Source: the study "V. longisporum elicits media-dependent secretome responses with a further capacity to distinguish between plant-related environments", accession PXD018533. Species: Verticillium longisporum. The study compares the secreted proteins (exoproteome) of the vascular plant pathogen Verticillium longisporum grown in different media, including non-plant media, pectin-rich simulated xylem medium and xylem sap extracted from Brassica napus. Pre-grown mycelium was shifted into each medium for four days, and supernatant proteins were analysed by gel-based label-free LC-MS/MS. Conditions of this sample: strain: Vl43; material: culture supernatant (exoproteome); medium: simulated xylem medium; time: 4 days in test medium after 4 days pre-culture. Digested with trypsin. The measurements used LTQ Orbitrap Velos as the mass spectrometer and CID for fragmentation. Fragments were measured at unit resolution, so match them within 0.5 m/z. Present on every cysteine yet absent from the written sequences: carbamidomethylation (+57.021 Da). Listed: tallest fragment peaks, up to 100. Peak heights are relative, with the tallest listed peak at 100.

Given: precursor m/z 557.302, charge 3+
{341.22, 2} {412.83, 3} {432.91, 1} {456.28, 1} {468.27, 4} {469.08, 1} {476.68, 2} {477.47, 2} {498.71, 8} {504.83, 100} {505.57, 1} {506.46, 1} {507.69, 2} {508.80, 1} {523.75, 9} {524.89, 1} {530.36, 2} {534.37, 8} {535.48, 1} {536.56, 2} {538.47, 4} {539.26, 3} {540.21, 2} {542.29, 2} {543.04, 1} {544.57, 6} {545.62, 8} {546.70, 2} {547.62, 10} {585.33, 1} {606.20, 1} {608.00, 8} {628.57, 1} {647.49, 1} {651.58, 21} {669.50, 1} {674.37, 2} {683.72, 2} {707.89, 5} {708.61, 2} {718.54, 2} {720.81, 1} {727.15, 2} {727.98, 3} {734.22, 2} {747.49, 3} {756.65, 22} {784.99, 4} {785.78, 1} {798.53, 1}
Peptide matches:
1. TGPLSFNELKN(deam)HLAK	low, 55%
2. TGPLSFN(deam)ELKNHLAK	low, 40%
Observed mass: 1668.884 Da
Marked peaks for the first candidate: 412.83: y7++, 468.27: y4+, 469.08: y4+ M+1, 498.71: y13-H2O+++, 504.83: y13+++, 523.75: y14+++, 534.37: y9++, 544.57: b10++, 608.00: y10++, 651.58: y11++, 707.89: y12++, 747.49: y13-H2O++, 756.65: y13++, 784.99: y14++